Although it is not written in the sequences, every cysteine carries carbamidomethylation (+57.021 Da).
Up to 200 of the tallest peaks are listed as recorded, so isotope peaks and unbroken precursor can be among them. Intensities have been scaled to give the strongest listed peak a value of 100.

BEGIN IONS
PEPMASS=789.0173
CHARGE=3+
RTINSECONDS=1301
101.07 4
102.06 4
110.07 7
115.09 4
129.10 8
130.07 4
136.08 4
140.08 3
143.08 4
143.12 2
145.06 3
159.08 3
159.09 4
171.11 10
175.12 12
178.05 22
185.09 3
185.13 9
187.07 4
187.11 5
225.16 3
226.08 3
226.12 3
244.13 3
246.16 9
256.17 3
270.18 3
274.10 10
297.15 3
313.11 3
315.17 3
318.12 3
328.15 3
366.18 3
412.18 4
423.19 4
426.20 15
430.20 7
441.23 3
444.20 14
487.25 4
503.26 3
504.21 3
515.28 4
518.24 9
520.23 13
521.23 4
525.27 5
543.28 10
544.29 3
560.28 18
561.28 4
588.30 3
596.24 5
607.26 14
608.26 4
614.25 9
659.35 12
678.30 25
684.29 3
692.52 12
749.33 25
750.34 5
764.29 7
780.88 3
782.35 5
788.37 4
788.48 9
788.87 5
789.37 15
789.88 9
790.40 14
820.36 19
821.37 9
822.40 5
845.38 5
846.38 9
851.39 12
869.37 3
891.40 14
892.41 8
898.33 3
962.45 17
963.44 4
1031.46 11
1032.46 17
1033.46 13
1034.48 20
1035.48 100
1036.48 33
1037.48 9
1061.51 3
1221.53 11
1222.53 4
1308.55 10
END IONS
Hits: {"ADGGGAGGAPASSSSSSVAAAAASGQCR": 0.90}
Modified residues: only the fixed ones; Formula: C90H149N33O40S; Theoretical neutral mass: 2364.0360 Da; Error: -2.5 ppm; Intensity explained: 28%; Cleavages seen: 13 of 27; Source protein: Homeobox protein Hox-D13 (HOXD13, P35453); Protein positions: 14-41; Measured neutral mass: 2364.030 Da; Order not fixed by the main ion series: A1-D2, G3-A9, P10-A11, G25-C27
Peak annotations: 101.07 Imm-Q, 159.08 a2, 175.12 y1, 187.07 b2, 226.08 b3-H2O, 226.12 int GAP, 297.15 int GAPA, 318.12 y2-NH3, 430.20 int PASSS, 520.23 y4, 521.23 y4 13C, 596.24 b9-H2O, 607.26 y5, 608.26 y5 13C, 614.25 b9, 678.30 y6, 749.33 y7, 750.34 y7 13C, 782.35 b11, 820.36 y8, 821.37 y8 13C, 869.37 b12, 891.40 y9, 892.41 y9 13C, 962.45 y10, 963.44 y10 13C, 1061.51 y11

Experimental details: The sample is from Homo sapiens. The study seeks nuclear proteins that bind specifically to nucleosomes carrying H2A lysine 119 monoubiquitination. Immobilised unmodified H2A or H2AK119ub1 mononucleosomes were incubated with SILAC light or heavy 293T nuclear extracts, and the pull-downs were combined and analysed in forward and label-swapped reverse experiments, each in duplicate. Sample conditions: strain: HEK293T; material: nuclear extract pull-down; extract: mononucleosome pull-down, in-gel digest; bait: H2AK119ub1 mononucleosome and unmodified H2A mononucleosome mixed. Enzymatic digestion was performed using trypsin. For these measurements the instrument was Q Exactive and fragmentation was done by HCD.